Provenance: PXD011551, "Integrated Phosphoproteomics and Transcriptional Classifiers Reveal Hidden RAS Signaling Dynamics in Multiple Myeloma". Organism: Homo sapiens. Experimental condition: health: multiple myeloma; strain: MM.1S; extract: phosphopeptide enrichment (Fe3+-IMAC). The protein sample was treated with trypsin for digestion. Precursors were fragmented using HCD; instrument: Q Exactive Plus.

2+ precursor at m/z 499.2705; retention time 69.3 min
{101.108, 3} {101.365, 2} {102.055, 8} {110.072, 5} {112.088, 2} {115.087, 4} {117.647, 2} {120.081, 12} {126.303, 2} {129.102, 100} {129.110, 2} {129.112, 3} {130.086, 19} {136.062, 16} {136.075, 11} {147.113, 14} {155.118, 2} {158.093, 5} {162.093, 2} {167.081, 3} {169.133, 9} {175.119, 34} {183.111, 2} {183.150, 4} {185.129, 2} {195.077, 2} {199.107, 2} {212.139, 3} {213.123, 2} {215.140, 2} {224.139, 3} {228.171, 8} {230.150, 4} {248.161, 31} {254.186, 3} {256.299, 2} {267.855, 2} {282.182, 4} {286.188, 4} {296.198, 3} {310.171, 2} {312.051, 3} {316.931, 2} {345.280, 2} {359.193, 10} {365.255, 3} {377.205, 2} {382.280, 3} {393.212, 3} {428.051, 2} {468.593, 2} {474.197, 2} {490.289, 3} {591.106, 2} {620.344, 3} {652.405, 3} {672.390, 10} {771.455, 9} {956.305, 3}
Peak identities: [(147.113, "y1 +K"), (248.161, "y2 +T"), (377.205, "y3 +E"), (490.289, "y4 +I"), (228.171, "b2 +KV"), (129.102, "y1-18"), (130.086, "y1-17"), (230.150, "y2-18"), (359.193, "y3-18"), (672.390, "y6-98"), (652.405, "b6-98"), (101.108, "a1"), (102.055, "imm. E")]
Proposed peptide: KVS[Phospho]IIETK
P(correct): 99%
Theoretical neutral mass: 996.5257 Da
Intensity explained: 52%
Bond coverage: 5 of 7
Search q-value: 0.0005
Neutral mass: 996.526 Da